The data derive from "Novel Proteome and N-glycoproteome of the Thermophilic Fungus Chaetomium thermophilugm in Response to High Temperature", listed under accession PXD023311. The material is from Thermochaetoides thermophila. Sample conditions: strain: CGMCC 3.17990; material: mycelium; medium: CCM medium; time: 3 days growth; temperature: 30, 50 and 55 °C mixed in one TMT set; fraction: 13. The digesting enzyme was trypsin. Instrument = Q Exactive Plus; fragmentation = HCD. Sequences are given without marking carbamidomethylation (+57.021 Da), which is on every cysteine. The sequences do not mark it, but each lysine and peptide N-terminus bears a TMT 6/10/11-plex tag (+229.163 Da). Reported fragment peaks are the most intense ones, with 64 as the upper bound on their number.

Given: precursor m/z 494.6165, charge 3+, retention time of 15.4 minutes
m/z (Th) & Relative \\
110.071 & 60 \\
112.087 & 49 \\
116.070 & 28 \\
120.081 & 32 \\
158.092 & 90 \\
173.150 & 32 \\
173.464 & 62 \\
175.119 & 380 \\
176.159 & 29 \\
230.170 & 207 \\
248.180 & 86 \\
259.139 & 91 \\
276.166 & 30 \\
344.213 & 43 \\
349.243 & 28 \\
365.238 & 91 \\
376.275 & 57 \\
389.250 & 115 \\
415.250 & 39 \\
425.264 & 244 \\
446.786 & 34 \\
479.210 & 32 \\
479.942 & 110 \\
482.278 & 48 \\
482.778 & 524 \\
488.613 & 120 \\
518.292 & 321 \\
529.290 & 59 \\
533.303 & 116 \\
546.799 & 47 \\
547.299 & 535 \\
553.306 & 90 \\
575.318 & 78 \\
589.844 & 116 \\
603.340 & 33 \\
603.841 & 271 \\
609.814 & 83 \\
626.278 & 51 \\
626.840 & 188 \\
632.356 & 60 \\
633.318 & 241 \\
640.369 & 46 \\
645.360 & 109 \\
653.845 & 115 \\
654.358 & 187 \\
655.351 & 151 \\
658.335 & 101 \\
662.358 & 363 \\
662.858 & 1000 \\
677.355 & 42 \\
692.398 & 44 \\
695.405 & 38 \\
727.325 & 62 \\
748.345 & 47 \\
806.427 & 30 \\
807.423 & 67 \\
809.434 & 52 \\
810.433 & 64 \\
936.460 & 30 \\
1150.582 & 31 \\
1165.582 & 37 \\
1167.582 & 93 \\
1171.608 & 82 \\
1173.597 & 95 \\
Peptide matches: {"FKDDELTR": "confident"}
Modifications: only the fixed ones
Monoisotopic mass: 1480.8291 Da
Precursor error: -1.0 ppm
Share of listed intensity explained: 47%
Bond coverage: 7 of 7
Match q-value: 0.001
Neutral mass: 1480.828 Da
Order not fixed by the main ion series: none
Peak assignments: 547.299 is b5(2+), 482.778 is b4(2+), 175.119 is y1, 518.292 is y4, 603.841 is b6(2+), 425.264 is b3(2+), 633.318 is y5, 230.170 is intact tag, 654.358 is b7(2+), 488.613 is p-H2O(3+), 389.250 is y3, 645.360 is b7-H2O(2+), 259.139 is y2-NH3, 158.092 is y1-NH3, 553.306 is y7(2+), 112.087 is imm R-NH3, 748.345 is y6, 120.081 is imm F, 276.166 is y2, 349.243 is a1